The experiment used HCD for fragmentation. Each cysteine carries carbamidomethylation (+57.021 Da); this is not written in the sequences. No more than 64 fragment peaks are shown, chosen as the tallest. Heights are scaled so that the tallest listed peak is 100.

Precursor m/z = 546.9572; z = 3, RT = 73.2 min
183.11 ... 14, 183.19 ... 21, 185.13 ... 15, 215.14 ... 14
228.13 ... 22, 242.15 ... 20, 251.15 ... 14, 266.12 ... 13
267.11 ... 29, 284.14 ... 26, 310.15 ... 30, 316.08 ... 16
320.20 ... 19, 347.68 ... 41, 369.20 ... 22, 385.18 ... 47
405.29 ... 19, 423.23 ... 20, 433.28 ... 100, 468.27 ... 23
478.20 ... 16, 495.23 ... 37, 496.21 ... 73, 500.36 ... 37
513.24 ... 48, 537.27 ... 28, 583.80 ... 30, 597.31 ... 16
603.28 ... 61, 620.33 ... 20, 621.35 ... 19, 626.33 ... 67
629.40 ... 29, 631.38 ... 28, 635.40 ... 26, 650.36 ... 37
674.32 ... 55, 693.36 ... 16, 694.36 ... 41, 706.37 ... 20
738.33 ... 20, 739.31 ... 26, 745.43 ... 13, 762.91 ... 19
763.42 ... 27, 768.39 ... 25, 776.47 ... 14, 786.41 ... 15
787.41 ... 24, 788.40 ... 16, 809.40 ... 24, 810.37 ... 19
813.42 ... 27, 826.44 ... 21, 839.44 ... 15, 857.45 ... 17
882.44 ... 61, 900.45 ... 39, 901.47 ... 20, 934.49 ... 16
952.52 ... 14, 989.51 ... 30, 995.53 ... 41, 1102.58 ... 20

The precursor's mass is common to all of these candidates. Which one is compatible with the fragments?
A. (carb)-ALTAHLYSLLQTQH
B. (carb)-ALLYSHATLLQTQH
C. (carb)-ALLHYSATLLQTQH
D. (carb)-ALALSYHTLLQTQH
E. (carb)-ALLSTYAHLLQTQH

Candidate A. Matched ions (b and y): 15 for A, 8 for B, 8 for C, 8 for D and 8 for E.

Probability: 99%
Peak identities: 284.14 y2 | 385.18 y3 | 513.24 y4 | 626.33 y5 | 826.44 y7 | 989.51 y8 | 1102.58 y9 | 620.33 y10^2 | 706.37 y12^2 | 762.91 y13^2 | 228.13 b2 | 537.27 b5 | 650.36 b6 | 813.42 b7 | 900.45 b8 | 266.12 y2-18 | 267.11 y2-17 | 495.23 y4-18 | 496.21 y4-17 | 809.40 y7-17 | 882.44 b8-18 | 995.53 b9-18 | 215.14 internal-LT | 242.15 internal-LQ | 251.15 internal-HL | 310.15 internal-TAH | 423.23 internal-LTAH | 763.42 y13^2 13C